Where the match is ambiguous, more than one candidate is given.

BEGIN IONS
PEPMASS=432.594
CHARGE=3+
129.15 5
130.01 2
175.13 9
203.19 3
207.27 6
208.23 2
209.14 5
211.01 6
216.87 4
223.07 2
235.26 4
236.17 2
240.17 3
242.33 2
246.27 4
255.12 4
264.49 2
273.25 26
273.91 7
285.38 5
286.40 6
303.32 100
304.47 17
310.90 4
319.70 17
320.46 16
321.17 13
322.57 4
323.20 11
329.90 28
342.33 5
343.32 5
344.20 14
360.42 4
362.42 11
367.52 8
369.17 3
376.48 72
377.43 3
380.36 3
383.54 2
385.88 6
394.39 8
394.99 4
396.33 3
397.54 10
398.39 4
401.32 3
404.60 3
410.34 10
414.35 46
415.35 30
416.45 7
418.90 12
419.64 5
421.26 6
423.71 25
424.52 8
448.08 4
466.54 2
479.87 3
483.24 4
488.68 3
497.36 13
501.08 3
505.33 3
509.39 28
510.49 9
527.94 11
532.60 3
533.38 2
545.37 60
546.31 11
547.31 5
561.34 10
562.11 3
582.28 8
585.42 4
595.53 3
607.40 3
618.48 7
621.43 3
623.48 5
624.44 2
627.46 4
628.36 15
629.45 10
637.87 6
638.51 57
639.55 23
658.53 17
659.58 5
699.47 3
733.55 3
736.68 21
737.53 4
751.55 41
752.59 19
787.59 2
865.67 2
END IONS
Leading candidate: KLPAVEILEQR (near certain)
Calculated mass: 1294.7609 Da; Share of listed intensity explained: 54%; Backbone bonds with an ion: 7 of 10; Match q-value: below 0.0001; Order not shown by the fragments: K1-L2, P3-A4, L8-E9
Explained peaks: 303.32 y2; 376.48 b7++; 545.37 y4; 638.51 b6; 751.55 b7; 509.39 b5; 329.90 y5++; 273.25 y4++; 639.55 b6 isotope; 752.59 b7 isotope; 319.70 b6++; 658.53 y5; 497.36 b9++; 546.31 y4 isotope; 527.94 y9++; 410.34 b4; 561.34 b10++; 175.13 y1; 510.49 b5 isotope; 394.39 y6++; 367.52 b7-H2O++; 659.58 y5 isotope; 787.59 y6; 242.33 b2

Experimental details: The study's record names Bathymodiolus thermophilus and Bathymodiolus azoricus. Enzymatic digestion was performed using trypsin. Fragment masses are of low resolution, good to about 0.5 m/z.